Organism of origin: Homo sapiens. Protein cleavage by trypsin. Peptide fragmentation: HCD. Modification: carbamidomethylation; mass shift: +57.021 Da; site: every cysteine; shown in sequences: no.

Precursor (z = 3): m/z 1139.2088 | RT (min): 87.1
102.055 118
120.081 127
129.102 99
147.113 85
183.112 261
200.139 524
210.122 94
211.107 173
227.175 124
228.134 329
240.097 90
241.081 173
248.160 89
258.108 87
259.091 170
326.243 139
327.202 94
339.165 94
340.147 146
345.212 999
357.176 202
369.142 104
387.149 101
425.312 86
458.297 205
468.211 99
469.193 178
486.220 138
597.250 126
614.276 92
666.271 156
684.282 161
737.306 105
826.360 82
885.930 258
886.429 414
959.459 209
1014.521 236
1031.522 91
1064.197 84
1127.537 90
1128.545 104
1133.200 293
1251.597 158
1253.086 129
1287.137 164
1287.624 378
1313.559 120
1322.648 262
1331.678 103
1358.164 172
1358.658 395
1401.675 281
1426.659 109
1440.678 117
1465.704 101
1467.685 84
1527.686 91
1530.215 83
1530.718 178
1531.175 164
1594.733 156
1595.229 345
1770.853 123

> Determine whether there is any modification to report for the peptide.
No.

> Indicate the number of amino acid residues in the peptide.
Length: 29 residues.

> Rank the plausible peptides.
#1 QVEEQSAAANEEVLFPFCREPSYFEIPTK, 0.99

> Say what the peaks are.
immonium E = 102.055; immonium F = 120.081; y1-H2O = 129.102; y1 = 147.113; a2 = 200.139; b2-H2O = 210.122; b2-NH3 = 211.107; b2 = 228.134; int(EQ-H2O) = 240.097; int(EE-H2O) = 241.081; y2 = 248.160; int(EQ) = 258.108; int(EE) = 259.091; y3-H2O = 327.202; b3-H2O = 339.165; b3-NH3 = 340.147; y3 = 345.212; b3 = 357.176; int(EEQ-H2O) = 369.142; int(EEQ) = 387.149; y4 = 458.297; b4-H2O = 468.211; b4-NH3 = 469.193; b4 = 486.220; b5-NH3 = 597.250; b5 = 614.276; b6-NH3 = 684.282; b8-NH3 = 826.360; y14²⁺ = 885.930; y14²⁺+i = 886.429; y15²⁺ = 959.459; p-H2O³⁺ = 1133.200; y20²⁺ = 1251.597; y21²⁺ = 1287.137; y22²⁺ = 1322.648; y23²⁺ = 1358.164; y23²⁺+i = 1358.658; y24²⁺ = 1401.675; y25²⁺ = 1465.704; b26-NH3²⁺ = 1527.686; y26²⁺ = 1530.215; y26²⁺+i = 1530.718; y27²⁺ = 1594.733; y27²⁺+i = 1595.229; y14 = 1770.853

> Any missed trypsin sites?
missed=1; after R19.

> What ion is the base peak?
m/z 345.212, ion y3, the last 3 residues (PTK), charge 1+.